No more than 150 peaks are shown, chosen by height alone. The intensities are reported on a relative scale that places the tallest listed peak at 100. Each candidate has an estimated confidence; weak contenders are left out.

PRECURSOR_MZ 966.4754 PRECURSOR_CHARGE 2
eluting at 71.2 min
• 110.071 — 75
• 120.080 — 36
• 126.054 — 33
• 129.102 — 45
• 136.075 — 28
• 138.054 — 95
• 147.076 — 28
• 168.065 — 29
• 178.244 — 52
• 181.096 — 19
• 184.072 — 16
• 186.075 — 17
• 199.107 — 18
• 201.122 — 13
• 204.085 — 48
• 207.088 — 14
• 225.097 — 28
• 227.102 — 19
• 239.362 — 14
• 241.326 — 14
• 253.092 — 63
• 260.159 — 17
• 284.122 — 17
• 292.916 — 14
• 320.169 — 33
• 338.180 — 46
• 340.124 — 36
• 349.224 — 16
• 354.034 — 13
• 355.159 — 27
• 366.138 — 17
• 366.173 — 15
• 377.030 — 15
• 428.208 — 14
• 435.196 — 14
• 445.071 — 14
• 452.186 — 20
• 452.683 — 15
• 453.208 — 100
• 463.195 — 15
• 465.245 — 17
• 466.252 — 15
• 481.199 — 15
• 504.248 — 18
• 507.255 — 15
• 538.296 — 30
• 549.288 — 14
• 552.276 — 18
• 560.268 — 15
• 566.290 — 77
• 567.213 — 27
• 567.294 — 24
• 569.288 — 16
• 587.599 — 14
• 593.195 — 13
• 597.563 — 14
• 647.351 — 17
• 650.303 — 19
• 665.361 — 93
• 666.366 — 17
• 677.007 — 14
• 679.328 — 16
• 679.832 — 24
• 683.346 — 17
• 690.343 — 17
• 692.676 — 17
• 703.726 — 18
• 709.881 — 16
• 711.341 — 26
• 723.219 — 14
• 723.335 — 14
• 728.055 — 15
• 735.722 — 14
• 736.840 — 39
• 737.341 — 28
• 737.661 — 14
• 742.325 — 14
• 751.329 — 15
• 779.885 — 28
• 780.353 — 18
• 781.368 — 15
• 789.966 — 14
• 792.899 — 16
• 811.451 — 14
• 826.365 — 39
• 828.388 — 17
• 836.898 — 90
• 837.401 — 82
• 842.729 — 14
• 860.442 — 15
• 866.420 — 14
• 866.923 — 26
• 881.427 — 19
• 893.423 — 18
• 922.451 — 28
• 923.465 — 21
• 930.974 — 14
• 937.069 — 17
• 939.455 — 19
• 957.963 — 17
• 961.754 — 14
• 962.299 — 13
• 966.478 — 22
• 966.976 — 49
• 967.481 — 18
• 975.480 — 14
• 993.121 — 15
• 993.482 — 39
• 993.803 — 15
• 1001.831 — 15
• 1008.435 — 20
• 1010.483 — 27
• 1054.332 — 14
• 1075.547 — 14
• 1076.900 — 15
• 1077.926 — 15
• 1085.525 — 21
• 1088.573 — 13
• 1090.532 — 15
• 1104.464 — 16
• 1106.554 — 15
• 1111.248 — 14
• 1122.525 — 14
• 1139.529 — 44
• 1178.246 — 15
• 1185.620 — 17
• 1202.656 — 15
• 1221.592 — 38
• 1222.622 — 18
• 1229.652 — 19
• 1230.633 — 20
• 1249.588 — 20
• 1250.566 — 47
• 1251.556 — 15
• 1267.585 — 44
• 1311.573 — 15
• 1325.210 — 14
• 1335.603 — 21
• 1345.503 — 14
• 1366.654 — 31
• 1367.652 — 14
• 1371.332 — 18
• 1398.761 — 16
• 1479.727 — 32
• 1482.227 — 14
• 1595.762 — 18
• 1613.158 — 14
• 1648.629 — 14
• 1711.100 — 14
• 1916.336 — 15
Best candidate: LSHDLVQEAIDHAQDLQ
Est. probability: 99%
Alternative assignments: none found
Elemental formula: C82H130N24O30
Calculated monoisotopic mass: 1930.9385 Da
Error: -1.1 ppm
Bond coverage: 13 of 16
From protein: Laminin subunit alpha-4 (LAMA4, Q16363)
Location: 582-598
Taxon: Homo sapiens
Measured neutral mass: 1930.936 Da
Residues whose order the peaks leave open: L1-S2, A13-D15
Fragment assignments: y1+ = 147.08, y2+ = 260.16, y6+ = 711.34, y7+ = 826.37, y8+ = 939.46, y9+ = 1010.48, y10+ = 1139.53, y11+ = 1267.59, y12+ = 1366.65, y13+ = 1479.73, y15++ = 866.42, b2+ = 201.12, b3+ = 338.18, b4+ = 453.21, b5+ = 566.29, b6+ = 665.36, b8+ = 922.45, b9+ = 993.48, b11+ = 1221.59, b12++ = 679.83, b15++ = 836.90, y11-H2O+ = 1249.59, y11-NH3+ = 1250.57, b3-H2O+ = 320.17, b4-H2O+ = 435.20, b6-H2O+ = 647.35, b9-H2O+ = 975.48, b10-H2O+ = 1088.57, b15-NH3++ = 828.39, a5+ = 538.30, precursor-NH3++ = 957.96, precursor++ = 966.48, internal-SHD = 340.12, internal-HDL = 366.17, internal-DHAQ = 452.19, internal-HDLV = 465.25, immonium H = 110.07, b5+ isotope = 567.29, b6+ isotope = 666.37, b15++ isotope = 837.40, y15++ isotope = 866.92, precursor++ isotope = 966.98, precursor++ 2nd isotope = 967.48, y12+ isotope = 1367.65

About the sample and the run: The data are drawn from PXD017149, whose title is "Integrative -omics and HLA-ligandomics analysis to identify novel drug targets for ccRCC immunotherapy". The origin of the sample is Homo sapiens. Sample details: material: tumor tissue; clinical group: clear cell renal cell carcinoma; extract: HLA class II peptides (Tü39 and L243 immunoprecipitation). These are peptides measured without any protease digest. Data were collected with HCD fragmentation on LTQ Orbitrap.